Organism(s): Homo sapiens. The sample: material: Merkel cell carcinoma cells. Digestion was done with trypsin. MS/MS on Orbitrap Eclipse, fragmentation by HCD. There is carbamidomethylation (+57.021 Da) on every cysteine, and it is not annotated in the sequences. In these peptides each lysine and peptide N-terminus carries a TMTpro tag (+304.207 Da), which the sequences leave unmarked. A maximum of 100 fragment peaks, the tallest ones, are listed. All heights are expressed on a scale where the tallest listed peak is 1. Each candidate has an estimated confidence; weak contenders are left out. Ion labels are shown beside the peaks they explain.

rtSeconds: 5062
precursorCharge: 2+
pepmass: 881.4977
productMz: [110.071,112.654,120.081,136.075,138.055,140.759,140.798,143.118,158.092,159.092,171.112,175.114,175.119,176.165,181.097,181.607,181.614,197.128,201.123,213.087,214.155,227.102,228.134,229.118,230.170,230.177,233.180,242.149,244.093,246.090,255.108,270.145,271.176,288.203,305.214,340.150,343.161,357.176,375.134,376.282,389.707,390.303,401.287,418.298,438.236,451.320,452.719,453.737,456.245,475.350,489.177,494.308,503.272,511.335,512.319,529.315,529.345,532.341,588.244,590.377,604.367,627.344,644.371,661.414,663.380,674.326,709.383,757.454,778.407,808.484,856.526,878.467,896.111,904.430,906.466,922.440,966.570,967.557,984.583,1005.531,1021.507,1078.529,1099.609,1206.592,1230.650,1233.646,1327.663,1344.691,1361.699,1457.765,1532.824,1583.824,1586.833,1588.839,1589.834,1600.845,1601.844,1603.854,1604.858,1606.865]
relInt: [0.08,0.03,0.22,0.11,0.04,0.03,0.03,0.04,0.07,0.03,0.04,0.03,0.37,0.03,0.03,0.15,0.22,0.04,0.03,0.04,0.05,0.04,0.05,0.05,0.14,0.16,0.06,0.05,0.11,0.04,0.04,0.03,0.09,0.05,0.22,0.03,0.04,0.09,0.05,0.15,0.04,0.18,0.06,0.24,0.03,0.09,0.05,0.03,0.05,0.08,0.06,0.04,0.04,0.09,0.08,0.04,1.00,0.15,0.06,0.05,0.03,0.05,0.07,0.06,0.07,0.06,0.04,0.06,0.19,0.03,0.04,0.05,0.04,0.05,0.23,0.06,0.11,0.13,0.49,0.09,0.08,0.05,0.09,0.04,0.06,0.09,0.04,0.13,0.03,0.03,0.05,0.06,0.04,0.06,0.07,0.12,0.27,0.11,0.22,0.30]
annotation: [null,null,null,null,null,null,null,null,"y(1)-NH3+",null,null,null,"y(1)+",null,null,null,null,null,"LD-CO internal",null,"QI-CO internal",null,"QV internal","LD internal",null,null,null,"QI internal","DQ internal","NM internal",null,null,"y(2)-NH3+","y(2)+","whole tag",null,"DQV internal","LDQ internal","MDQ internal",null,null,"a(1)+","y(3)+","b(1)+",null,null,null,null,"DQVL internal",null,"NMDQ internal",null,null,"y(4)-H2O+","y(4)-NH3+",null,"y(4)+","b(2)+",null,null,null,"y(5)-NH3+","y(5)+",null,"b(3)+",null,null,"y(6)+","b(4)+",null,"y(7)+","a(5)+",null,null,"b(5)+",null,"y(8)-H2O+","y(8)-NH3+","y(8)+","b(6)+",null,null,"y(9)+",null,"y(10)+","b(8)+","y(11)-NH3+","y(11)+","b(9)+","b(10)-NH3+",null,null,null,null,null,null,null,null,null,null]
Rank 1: LNMDQVLDQILR
Reliability: confident, 99%
Calculated monoisotopic mass: 1760.9779 Da
Matched intensity: 56%
Backbone bonds with an ion: 11 of 11
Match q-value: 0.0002
Order not shown by the fragments: none